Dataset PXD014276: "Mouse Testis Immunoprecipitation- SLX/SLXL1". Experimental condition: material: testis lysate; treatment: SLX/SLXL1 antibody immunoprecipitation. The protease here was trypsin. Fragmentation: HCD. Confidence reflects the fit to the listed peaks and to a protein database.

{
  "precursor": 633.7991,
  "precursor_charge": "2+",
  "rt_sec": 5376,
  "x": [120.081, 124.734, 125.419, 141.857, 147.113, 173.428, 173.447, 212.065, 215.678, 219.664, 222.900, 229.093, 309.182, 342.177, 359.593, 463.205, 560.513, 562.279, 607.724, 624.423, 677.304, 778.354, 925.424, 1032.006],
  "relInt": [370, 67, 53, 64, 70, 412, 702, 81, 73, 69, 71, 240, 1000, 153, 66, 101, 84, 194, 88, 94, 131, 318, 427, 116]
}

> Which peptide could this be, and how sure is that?
1. NNLFTDVAC[Carbamidomethyl]GR: 99%

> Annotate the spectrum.
- 120.08: F immonium
- 212.07: b2-NH3
- 229.09: b2
- 342.18: b3
- 463.21: y4
- 562.28: y5
- 677.30: y6
- 778.35: y7
- 925.42: y8

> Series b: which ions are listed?
b2 and b3.